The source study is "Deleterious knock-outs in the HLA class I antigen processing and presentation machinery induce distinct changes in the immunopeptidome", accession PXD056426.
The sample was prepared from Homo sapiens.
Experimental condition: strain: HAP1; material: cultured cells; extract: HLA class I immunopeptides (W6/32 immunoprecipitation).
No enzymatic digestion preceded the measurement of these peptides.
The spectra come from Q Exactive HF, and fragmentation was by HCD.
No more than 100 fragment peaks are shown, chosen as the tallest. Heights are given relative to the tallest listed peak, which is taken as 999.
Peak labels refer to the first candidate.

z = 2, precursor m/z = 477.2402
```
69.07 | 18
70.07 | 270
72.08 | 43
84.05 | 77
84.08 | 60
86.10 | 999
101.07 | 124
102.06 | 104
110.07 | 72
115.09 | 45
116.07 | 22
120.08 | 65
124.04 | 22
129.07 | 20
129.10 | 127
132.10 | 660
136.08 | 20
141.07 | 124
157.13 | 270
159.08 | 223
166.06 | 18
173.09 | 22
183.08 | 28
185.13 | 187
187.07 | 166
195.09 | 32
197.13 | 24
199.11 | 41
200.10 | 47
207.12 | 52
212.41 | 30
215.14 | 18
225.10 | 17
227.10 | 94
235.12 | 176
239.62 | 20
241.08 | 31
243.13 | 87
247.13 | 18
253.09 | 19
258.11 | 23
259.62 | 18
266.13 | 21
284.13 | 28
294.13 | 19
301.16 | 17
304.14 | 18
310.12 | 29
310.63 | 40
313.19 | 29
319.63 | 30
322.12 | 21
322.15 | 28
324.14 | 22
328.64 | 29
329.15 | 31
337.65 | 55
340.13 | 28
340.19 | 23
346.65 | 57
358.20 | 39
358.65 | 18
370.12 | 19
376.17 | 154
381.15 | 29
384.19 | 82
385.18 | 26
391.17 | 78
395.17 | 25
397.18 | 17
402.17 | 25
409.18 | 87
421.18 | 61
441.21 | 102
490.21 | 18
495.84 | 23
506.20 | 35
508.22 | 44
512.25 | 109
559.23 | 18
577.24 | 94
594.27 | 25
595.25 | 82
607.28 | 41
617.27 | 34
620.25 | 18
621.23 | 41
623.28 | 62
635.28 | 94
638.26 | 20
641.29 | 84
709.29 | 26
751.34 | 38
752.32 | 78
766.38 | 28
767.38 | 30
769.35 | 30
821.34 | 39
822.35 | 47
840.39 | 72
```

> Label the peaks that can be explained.
132.10 → y1 +L
247.13 → y2 +D
384.19 → y3 +H
441.21 → y4 +G
512.25 → y5 +A
641.29 → y6 +E
769.35 → y7 +Q
385.18 → y7++
840.39 → y8 +A
185.13 → b2 +IA
313.19 → b3 +Q
623.28 → y6-H2O
751.34 → y7-H2O
752.32 → y7-NH3
376.17 → y7-H2O++
157.13 → a2
129.07 → AG internal
195.09 → GH internal
200.10 → AQ internal
225.10 → HD-CO internal
253.09 → HD internal
258.11 → QE internal
266.13 → AGH internal
310.12 → GHD internal
329.15 → AQE internal
381.15 → AGHD internal
395.17 → EAGH internal
84.05 → immonium E-H2O
86.10 → immonium L/I
101.07 → immonium Q
102.06 → immonium E
110.07 → immonium H

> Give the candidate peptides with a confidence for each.
IAQEAGHDL (prob. 0.99)
Likely interfering peptide: GEPHSSPEL, charge 2, m/z 476.72; its peaks: b2 187.07, b3 284.13, y3 358.20, b4 421.18, b5 508.22, b6 595.25, y7 766.38, b8 821.34